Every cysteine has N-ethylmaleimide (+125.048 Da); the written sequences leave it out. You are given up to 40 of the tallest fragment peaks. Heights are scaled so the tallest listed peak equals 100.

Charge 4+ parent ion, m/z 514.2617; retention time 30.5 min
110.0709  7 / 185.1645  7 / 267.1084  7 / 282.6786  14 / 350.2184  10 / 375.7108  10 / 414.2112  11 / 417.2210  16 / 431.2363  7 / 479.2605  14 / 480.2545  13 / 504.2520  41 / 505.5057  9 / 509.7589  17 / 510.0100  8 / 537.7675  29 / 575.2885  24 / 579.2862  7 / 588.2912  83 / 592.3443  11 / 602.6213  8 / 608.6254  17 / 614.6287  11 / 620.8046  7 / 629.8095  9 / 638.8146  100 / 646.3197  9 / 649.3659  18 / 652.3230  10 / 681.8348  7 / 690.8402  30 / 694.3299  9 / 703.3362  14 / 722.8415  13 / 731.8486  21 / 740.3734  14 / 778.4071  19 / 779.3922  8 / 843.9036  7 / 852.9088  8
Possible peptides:
#1 VLHELGETTDREVASNQR: 0.99
Modified residues: none; Molecular formula: C84H140N28O32; Monoisotopic mass: 2053.0188 Da; Precursor mass error: -0.6 ppm; Matched intensity: 85%; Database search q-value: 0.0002; Residues whose order the peaks leave open: R11-E12, N16-R18
Ion assignments: imm(H) 110.0709, a2 185.1645, int HE 267.1084, b3 350.2184, y3 417.2210, b4 479.2605, y8^2 480.2545, y4 504.2520, precursor-H2O^4 509.7589, precursor-NH3^4 510.0100, y9^2 537.7675, y5 575.2885, y10-H2O^2 579.2862, y10^2 588.2912, b5 592.3443, y16^3 614.6287, y11-H2O^2 629.8095, y11^2 638.8146, b6 649.3659, y17^3 652.3230, b12-H2O^2 681.8348, b12^2 690.8402, y12-H2O^2 694.3299, y12^2 703.3362, y13-H2O^2 722.8415, y13^2 731.8486, b13^2 740.3734, b7 778.4071, y15-H2O^2 843.9036, y15^2 852.9088

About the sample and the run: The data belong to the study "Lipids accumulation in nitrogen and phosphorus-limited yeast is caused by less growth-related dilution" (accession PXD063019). Species in the dataset: Yarrowia lipolytica and Rhodotorula toruloides. Peptides were generated by digestion with trypsin. The data were collected using HCD fragmentation.